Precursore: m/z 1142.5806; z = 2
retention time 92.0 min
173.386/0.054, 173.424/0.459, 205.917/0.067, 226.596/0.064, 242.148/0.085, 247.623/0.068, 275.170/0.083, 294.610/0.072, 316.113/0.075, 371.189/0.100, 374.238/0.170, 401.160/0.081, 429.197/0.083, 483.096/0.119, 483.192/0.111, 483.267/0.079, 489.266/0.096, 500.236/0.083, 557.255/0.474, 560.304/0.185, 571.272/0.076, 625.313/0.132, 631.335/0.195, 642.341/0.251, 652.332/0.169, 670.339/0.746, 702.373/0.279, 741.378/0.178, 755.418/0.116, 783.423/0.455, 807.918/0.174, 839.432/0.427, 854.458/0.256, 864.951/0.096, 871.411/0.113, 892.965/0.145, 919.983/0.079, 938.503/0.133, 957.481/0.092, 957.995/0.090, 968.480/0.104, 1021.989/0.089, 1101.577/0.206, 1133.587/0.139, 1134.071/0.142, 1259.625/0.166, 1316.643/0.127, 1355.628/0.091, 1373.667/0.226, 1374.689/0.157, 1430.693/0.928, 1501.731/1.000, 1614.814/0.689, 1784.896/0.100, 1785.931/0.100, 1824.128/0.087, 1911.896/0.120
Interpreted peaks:
y2: 275.170
y3: 374.238
y4: 489.266
y5: 560.304
y6: 631.335
y7: 702.373
y8: 839.432
y9: 938.503
y10: 1101.577
y12: 1259.625
y13: 1316.643
y14: 1373.667
y15: 1430.693
y16: 1501.731
y17: 1614.814
y17^2+: 807.918
y19: 1784.896
y19^2+: 892.965
y20^2+: 957.481
y21^2+: 1021.989
b3: 242.148
b4: 371.189
b5: 500.236
b6: 557.255
b7: 670.339
b8: 783.423
b9: 854.458
b7-H2O: 652.332
a7: 642.341
precursor-H2O^2+: 1133.587
precursor-NH3^2+: 1134.071
internal-EEG: 316.113
internal-AVEE: 429.197
First choice: AAVEEGIIAGGGSAYVHAAADVQK, probability 99%
Modifications: none | Calculated monoisotopic mass: 2283.1495 Da | Cleavages seen: 19 of 23 | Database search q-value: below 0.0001 | Precursor neutral mass: 2283.147 Da | Order not fixed by the main ion series: A1-V3, S13-A14, Q23-K24

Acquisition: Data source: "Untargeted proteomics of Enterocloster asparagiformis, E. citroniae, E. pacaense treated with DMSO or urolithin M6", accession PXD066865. Conditions of this sample: material: cell lysate; treatment: vehicle (DMSO); time: 4 h. Enzyme: trypsin. Acquisition was done on Orbitrap Fusion.